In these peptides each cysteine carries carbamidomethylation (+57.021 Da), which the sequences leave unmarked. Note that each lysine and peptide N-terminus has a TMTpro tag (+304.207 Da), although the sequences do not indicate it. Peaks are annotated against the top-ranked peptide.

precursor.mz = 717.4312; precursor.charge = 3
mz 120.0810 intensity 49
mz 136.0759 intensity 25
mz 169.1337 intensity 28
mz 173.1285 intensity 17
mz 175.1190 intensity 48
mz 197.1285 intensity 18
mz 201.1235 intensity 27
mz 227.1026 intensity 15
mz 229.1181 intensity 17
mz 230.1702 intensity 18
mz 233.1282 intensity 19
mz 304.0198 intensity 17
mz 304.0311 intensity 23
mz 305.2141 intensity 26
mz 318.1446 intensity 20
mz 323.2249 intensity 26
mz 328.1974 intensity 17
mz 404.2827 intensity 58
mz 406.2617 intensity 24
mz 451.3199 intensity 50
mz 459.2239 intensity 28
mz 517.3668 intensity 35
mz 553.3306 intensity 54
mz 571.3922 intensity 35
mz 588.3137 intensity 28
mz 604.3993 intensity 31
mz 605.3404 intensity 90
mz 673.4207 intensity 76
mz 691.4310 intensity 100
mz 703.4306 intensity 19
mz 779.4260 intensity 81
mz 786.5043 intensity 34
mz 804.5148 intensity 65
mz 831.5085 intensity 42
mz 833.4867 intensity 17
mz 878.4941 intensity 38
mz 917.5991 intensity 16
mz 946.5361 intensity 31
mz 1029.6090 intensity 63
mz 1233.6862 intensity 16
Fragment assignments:
| m/z | ion |
|---|---|
| 175.1190 | y1 |
| 605.3404 | y5 |
| 831.5085 | y7 |
| 946.5361 | y8 |
| 1233.6862 | y11 |
| 404.2827 | b1 |
| 517.3668 | b2 |
| 604.3993 | b3 |
| 691.4310 | b4 |
| 804.5148 | b5 |
| 917.5991 | b6 |
| 328.1974 | y3-NH3 |
| 588.3137 | y5-NH3 |
| 673.4207 | b4-H2O |
| 786.5043 | b5-H2O |
| 173.1285 | internal-LS-CO |
| 201.1235 | internal-LS |
| 229.1181 | internal-LD |
| 318.1446 | internal-PYG |
| 136.0759 | immonium Y |
| 305.2141 | tag ion |
Proposed peptide: VLSSIISSLDLLPYGLR
Conf.: secure
Modified residues: only the fixed ones
Share of listed intensity explained: 57%
Backbone bonds with an ion: 10 of 16
Precursor neutral mass: 2149.272 Da
Stretches of unproven order: S7-L9, P13-L16

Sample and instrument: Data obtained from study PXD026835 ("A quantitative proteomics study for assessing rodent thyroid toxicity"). Sample organism: Rattus norvegicus. Recorded for this sample: strain: Wistar (RjHan:WI), male; material: liver; fraction: 1. The digest was prepared with trypsin. How were the spectra acquired? On Q Exactive HF, using HCD.